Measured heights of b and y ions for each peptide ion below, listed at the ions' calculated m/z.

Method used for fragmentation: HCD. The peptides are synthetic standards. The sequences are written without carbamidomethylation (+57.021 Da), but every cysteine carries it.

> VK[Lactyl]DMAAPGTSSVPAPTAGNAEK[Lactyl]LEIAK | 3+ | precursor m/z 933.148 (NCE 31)
147.1128 : 0.165 y1
218.1499 : 0.135 y2
300.1918 : 0.063 b2
331.2340 : 0.109 y3
415.2187 : 0.098 b3
421.7075 : 0.040 b8++
460.2766 : 0.079 y4
472.2313 : 0.160 b9++
573.3607 : 0.012 y5
608.3326 : 0.014 y11++
617.2963 : 0.107 b5
657.3239 : 0.008 b13++
658.8564 : 0.036 y12++
688.3334 : 1.000 b6
707.3828 : 0.135 y13++
742.9014 : 0.019 y14++
785.3862 : 0.028 b7
791.4278 : 0.033 y15++
827.4113 : 0.059 b17++
842.4077 : 0.007 b8
902.5193 : 0.093 y7
943.4553 : 0.013 b9
973.5565 : 0.069 y8
1030.4874 : 0.037 b10
1055.5549 : 0.007 y21++
1087.5994 : 0.015 y9
1126.5920 : 0.121 y23++
1144.6208 : 0.082 y10
1215.6580 : 0.039 y11
1316.7056 : 0.060 y12
1384.6777 : 0.044 b14
1413.7584 : 0.184 y13
1484.7955 : 0.037 y14
1581.8483 : 0.461 y15

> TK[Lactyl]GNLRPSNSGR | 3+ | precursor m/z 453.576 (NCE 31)
175.1190 : 0.137 y1
232.1404 : 0.009 y2
302.1711 : 0.083 b2
309.1537 : 0.030 y6++
359.1925 : 0.040 b3
371.7140 : 0.015 b6++
433.2154 : 0.004 y4
443.7463 : 0.085 y8++
473.2354 : 0.023 b4
500.7678 : 0.068 y9++
529.2785 : 1.000 y10++
592.8046 : 0.005 b11++
617.3002 : 0.059 y6
629.3365 : 0.258 y11++
742.4206 : 0.001 b6
886.4854 : 0.001 y8

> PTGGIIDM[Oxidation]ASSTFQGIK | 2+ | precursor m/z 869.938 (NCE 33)
147.1128 : 0.385 y1
199.1077 : 0.336 b2
256.1292 : 0.132 b3
260.1969 : 0.082 y2
313.1506 : 1.000 b4
317.2183 : 0.304 y3
426.2347 : 0.945 b5
445.2769 : 0.230 y4
539.3188 : 0.232 b6
592.3453 : 0.252 y5
654.3457 : 0.168 b7
657.3239 : 0.083 y12++
693.3930 : 0.164 y6
780.4250 : 0.295 y7
867.4570 : 0.505 y8
872.4182 : 0.061 b9
938.4942 : 0.477 y9
1085.5295 : 0.254 y10
1200.5565 : 0.715 y11
1313.6406 : 0.449 y12
1426.7246 : 0.058 y13
1540.7676 : 0.086 y15

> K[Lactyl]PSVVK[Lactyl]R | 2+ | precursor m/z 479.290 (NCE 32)
175.1190 : 0.178 y1
298.1761 : 0.292 b2
375.2350 : 0.094 y2
379.2320 : 0.606 y6++
385.2082 : 0.095 b3
474.3035 : 0.233 y3
484.2766 : 0.032 b4
573.3719 : 0.161 y4
583.3450 : 0.036 b5
660.4039 : 0.630 y5
757.4567 : 1.000 y6
783.4611 : 0.016 b6